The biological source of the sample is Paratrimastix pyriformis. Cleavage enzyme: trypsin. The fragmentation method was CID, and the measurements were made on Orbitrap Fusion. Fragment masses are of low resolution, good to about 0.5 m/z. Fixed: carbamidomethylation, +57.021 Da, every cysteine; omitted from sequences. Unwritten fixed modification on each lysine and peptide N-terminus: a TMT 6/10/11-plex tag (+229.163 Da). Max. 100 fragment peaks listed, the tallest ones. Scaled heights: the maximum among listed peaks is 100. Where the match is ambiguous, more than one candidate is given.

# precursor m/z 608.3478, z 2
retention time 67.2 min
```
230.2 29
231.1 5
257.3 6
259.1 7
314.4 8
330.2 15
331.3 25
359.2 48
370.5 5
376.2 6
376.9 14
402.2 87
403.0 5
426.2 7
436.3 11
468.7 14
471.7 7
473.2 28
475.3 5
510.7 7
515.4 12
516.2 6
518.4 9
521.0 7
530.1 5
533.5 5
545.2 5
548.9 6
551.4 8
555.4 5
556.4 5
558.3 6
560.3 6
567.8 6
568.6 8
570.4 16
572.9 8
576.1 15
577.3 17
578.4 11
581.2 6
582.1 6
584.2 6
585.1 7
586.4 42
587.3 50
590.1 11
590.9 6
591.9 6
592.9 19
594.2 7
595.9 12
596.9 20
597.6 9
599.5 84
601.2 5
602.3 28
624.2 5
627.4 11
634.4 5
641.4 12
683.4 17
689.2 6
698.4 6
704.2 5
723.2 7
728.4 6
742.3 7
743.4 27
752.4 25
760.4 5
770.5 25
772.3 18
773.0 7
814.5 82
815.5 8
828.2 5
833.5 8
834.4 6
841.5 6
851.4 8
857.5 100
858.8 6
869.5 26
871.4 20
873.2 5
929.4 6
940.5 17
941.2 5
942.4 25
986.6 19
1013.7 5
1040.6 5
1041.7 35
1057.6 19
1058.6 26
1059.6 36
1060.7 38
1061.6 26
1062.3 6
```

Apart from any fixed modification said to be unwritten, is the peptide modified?
No, none to report.

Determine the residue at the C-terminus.
Arginine (R)

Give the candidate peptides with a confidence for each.
GDAPLSVATR, very high

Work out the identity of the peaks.
b2	402.2
b3	473.2
b4	570.4
prec-H2O++	599.5
b5	683.4
y7	743.4
b6-H2O	752.4
b6	770.5
y8	814.5
y8 iso1	815.5
a7	841.5
b7-H2O	851.4
b7	869.5
b8	940.5
b9	1041.7

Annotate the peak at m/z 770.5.
It is b6 at m/z 770.5: the first 6 residues (GDAPLS), charge 1+.

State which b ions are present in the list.
b2, b3, b4, b5, b6, b7, b8 and b9.

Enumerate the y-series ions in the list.
y7 and y8.